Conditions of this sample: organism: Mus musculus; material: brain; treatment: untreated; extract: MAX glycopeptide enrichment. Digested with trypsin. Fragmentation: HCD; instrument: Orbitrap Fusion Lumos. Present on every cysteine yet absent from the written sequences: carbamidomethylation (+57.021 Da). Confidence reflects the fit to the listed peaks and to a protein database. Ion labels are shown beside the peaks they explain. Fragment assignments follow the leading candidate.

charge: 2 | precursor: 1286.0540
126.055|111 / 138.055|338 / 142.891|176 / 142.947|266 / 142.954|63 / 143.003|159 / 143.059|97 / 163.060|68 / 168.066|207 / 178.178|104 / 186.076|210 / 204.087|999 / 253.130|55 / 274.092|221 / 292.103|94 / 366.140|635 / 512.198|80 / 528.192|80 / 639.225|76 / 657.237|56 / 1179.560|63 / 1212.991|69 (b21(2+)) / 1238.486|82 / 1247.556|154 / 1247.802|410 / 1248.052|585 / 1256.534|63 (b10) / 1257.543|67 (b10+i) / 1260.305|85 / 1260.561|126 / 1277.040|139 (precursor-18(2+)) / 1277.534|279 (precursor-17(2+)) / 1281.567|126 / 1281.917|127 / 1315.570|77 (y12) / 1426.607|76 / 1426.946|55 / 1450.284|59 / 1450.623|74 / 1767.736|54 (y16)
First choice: WFDNQIHEADTTEDQSGTSFDK, probability 60%
Neutral mass: 2570.093 Da